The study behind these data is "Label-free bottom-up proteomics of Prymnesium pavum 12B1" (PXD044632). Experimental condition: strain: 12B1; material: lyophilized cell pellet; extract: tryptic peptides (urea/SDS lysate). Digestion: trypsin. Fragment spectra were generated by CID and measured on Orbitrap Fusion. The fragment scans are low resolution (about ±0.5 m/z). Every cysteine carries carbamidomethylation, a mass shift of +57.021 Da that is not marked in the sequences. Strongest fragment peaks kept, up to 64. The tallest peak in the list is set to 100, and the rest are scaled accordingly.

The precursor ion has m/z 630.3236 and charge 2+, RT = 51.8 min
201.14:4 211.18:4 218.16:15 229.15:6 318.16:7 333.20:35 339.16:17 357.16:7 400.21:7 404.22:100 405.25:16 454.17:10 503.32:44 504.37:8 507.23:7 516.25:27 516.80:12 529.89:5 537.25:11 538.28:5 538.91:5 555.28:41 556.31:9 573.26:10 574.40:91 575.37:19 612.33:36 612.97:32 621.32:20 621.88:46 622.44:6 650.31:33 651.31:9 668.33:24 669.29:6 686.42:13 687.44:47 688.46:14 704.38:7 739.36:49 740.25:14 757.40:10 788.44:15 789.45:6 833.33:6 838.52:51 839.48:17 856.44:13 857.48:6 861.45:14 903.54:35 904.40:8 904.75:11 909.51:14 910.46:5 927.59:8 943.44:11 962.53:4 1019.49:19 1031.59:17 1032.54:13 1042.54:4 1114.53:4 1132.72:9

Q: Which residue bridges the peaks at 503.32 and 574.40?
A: Measured gap 71.08 versus residue mass 71.04: a match to alanine (A).

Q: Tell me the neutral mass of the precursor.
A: The expression (m/z − 1.00728) × 2 evaluates to 1258.633 Da.

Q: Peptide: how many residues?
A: The peptide is 12 residues long.

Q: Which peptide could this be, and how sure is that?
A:
* EVQDTLAVADAK - 99%

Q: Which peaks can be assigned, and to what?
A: 211.18 b2-H2O, 218.16 y2, 229.15 b2, 333.20 y3, 339.16 b3-H2O, 357.16 b3, 404.22 y4, 405.25 y4 iso1, 454.17 b4-H2O, 503.32 y5, 504.37 y5 iso1, 516.25 y10++, 555.28 b5-H2O, 573.26 b5, 574.40 y6, 575.37 y6 iso1, 621.32 precursor-H2O++, 668.33 b6-H2O, 686.42 b6, 687.44 y7, 688.46 y7 iso1, 739.36 b7-H2O, 740.25 b7-H2O iso1, 757.40 b7, 788.44 y8, 789.45 y8 iso1, 838.52 b8-H2O, 856.44 b8, 857.48 b8 iso1, 903.54 y9, 904.40 y9 iso1, 909.51 b9-H2O, 927.59 b9, 1031.59 y10, 1032.54 y10 iso1, 1042.54 b10

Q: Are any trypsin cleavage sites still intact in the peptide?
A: None were missed.

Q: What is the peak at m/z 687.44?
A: The signal at m/z 687.44 corresponds to y7, namely the last 7 residues (LAVADAK), charge 1+.

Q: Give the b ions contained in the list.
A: b2, b3, b5, b6, b7, b8, b9 and b10.